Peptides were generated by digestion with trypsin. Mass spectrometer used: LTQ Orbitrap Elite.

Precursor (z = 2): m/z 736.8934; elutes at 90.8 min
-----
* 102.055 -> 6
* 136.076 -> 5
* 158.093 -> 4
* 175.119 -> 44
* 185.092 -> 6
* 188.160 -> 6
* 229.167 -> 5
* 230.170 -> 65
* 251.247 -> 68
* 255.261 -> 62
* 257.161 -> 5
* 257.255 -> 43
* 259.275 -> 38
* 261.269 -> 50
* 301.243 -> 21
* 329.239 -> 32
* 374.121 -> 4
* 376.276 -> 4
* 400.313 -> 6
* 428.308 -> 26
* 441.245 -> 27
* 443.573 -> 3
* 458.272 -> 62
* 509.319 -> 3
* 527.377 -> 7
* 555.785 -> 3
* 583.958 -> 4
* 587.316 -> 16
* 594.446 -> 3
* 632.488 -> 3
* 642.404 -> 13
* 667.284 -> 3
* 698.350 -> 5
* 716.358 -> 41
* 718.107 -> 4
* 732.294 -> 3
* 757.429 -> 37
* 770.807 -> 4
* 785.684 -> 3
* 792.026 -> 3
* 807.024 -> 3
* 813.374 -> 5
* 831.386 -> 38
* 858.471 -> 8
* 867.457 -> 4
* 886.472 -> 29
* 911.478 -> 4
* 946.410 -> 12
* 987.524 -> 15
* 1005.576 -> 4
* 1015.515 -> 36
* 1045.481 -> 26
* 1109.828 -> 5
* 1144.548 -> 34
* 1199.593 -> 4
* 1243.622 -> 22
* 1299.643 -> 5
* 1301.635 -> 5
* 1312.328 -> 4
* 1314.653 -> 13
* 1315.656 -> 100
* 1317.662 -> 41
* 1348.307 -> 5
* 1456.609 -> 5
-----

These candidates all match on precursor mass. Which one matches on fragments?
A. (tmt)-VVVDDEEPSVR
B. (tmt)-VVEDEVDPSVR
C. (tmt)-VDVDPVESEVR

A fits best. For the b and y ions, the match counts are 16 for A, 8 for B and 4 for C.

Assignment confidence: 99%
Assignments: y1 (175.12) | y4 (458.27) | y5 (587.32) | y6 (716.36) | y7 (831.39) | y8 (946.41) | y9 (1045.48) | y10 (1144.55) | b1 (329.24) | b2 (428.31) | b3 (527.38) | b4 (642.40) | b5 (757.43) | b6 (886.47) | b7 (1015.52) | b9 (1199.59) | y1-NH3 (158.09) | y2-NH3 (257.16) | y4-NH3 (441.25) | y6-H2O (698.35) | y7-H2O (813.37) | a1 (301.24) | a2 (400.31) | a7 (987.52) | int PS (185.09) | int DEE (374.12) | imm. E (102.06) | tag ion (230.17)